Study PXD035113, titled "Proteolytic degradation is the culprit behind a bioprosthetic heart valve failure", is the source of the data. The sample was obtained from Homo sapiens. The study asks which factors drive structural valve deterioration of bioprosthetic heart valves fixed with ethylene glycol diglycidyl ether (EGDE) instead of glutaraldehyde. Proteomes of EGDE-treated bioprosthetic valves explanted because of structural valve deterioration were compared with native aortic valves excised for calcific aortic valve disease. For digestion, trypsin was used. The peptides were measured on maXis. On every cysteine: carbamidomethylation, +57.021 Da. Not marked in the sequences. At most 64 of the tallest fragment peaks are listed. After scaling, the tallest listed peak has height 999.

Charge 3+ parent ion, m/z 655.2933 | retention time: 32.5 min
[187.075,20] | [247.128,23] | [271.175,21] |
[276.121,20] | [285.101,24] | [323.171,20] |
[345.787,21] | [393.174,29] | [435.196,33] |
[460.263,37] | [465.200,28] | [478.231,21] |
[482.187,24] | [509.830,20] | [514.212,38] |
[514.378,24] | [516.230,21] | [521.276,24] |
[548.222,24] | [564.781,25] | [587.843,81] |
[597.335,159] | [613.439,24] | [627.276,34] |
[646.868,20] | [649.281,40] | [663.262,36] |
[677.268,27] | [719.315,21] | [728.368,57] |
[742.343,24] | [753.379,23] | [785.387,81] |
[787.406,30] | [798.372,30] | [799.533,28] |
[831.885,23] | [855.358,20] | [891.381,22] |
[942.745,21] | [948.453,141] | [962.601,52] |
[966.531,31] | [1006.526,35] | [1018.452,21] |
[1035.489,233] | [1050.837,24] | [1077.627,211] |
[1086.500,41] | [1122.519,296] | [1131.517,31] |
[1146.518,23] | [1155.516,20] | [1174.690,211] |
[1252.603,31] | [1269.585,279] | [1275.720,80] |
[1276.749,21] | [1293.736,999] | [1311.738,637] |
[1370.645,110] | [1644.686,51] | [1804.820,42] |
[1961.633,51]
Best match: CAASGFTFSSYGMHWVR (high)
Intensity explained: 30%; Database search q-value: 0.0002; Neutral mass: 1962.858 Da; Cleavage: one end was not made by the enzyme
Matched peaks: {"b(3)-H2O": 285.101, "y(3)": 460.263, "y(4)": 597.335, "parent-H2O^3": 649.281, "b(7)-H2O": 677.268, "y(5)": 728.368, "y(6)": 785.387, "y(7)": 948.453, "y(8)-NH3": 1018.452, "y(8)": 1035.489, "y(9)": 1122.519, "y(10)": 1269.585, "y(11)": 1370.645}